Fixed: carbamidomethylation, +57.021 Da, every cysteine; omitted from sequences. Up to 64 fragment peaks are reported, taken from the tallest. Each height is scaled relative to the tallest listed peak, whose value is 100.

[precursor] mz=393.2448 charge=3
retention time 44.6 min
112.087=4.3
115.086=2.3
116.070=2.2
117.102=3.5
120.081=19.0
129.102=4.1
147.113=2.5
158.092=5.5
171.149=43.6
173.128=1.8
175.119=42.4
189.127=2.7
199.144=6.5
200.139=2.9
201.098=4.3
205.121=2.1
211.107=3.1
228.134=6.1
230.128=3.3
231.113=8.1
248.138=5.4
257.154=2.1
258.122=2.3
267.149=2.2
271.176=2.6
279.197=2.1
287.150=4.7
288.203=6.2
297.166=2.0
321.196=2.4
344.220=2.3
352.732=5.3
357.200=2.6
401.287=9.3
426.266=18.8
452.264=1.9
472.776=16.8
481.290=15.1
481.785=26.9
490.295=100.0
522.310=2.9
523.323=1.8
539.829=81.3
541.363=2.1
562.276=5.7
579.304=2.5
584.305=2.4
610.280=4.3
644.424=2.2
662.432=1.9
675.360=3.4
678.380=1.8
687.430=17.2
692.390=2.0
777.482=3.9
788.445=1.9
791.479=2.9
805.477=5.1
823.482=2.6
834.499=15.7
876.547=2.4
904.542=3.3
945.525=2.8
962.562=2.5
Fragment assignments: 175.119 -> y1 +R | 288.203 -> y2 +L | 401.287 -> y3 +I | 279.197 -> y4²⁺ +R | 352.732 -> y5²⁺ +F | 426.266 -> y6²⁺ +F | 490.295 -> y7²⁺ +Q | 539.829 -> y8²⁺ +V | 199.144 -> b2 +VV | 158.092 -> y1-NH3 | 271.176 -> y2-NH3 | 687.430 -> y5-NH3 | 344.220 -> y5-NH3²⁺ | 834.499 -> y6-NH3 | 962.562 -> y7-NH3 | 481.785 -> y7-NH3²⁺ | 171.149 -> a2 | 200.139 -> internal VQ-CO | 228.134 -> internal VQ | 579.304 -> internal QFFR | 112.087 -> immonium R-NH3 | 120.081 -> immonium F
Proposed sequence: VVQFFRILR
Chance of being right: 99%
Also possible: none found
Formula: C57H92N16O11 | Mass error: -0.5 ppm | Intensity explained: 73% | Observed mass: 1176.713 Da | Residues the ladder does not order: none

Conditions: Experimental condition: run type: standard. Acquired with HCD fragmentation. Sample: chemically synthesised peptides.